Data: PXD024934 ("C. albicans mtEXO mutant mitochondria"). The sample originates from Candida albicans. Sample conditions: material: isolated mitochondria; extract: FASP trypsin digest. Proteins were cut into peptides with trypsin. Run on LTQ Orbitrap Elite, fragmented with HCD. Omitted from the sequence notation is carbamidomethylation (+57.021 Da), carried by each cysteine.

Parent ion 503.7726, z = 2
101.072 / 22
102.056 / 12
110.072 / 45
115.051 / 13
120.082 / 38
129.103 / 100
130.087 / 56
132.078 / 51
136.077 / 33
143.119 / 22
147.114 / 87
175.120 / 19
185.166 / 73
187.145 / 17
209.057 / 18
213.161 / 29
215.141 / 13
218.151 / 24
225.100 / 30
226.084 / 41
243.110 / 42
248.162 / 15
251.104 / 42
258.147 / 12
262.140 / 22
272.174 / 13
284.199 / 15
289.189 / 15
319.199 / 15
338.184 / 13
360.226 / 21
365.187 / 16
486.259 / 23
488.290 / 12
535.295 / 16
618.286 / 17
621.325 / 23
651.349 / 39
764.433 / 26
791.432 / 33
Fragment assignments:
m/z 147.114: y1 +K
m/z 218.151: y2 +A
m/z 289.189: y3 +A
m/z 360.226: y4 +A
m/z 488.290: y5 +Q
m/z 651.349: y6 +Y
m/z 764.433: y7 +L
m/z 243.110: b2 +NQ
m/z 129.103: y1-H2O
m/z 130.087: y1-NH3
m/z 225.100: b2-H2O
m/z 226.084: b2-NH3
m/z 338.184: b3-H2O
m/z 101.072: Imm-Q
m/z 136.077: Imm-Y
Candidates, best first:
#1 NQLYQAAAK	0.99
Elemental formula: C44H71N13O14
Calculated mass: 1005.5243 Da
Precursor error: +6.3 ppm
Intensity explained: 48%
Bond coverage: 7 of 8
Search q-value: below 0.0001
From protein: HIG1 domain-containing protein (CAALFM_C109770WA, Q5APC3)
Location: 23-31
Order not fixed by the main ion series: N1-Q2